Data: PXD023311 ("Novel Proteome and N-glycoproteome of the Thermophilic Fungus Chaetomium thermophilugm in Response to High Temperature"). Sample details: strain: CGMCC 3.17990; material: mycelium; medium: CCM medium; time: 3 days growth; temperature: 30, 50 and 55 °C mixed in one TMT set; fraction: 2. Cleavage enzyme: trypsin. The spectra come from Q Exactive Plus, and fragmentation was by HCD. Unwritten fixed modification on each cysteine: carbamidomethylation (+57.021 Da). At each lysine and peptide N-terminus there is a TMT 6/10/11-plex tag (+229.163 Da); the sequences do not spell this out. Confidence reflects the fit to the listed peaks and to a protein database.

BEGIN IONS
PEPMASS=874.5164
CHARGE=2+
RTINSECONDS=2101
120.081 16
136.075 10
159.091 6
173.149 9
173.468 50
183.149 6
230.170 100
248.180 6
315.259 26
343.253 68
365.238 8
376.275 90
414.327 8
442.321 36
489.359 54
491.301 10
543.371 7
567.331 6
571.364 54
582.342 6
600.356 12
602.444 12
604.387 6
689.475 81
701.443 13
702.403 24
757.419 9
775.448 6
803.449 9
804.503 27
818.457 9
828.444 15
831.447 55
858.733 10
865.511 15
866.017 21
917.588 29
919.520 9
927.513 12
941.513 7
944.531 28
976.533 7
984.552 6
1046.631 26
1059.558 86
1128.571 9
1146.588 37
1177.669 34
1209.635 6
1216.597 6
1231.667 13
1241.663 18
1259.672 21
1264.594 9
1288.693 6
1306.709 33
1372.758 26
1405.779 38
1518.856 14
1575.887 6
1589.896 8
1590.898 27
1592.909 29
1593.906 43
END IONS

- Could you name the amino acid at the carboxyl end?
  Lysine, K.

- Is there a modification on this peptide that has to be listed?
  None.

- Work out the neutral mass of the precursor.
  Applying (m/z − 1.00728) × 2 yields 1747.018 Da.

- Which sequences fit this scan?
  - LVEMELDSILK	almost certain, 99%

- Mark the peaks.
  376.275 y1; 489.359 y2; 602.444 y3; 689.475 y4; 804.503 y5; 917.588 y6; 1046.631 y7; 1177.669 y8; 1306.709 y9; 1405.779 y10; 343.253 b1; 442.321 b2; 571.364 b3; 702.403 b4; 831.447 b5; 944.531 b6; 1059.558 b7; 1146.588 b8; 1259.672 b9; 1372.758 b10; 1288.693 y9-H2O; 1128.571 b8-H2O; 1241.663 b9-H2O; 315.259 a1; 414.327 a2; 543.371 a3; 803.449 a5; 865.511 parent-H2O++; 230.170 intact tag; 866.017 parent-H2O++ 13C

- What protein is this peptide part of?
  Disulfide oxidoreductase-like protein (CTHT_0009100, G0S083, Chaetomium thermophilum), residues 142 to 152.

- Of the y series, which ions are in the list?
  y1, y2, y3, y4, y5, y6, y7, y8, y9 and y10.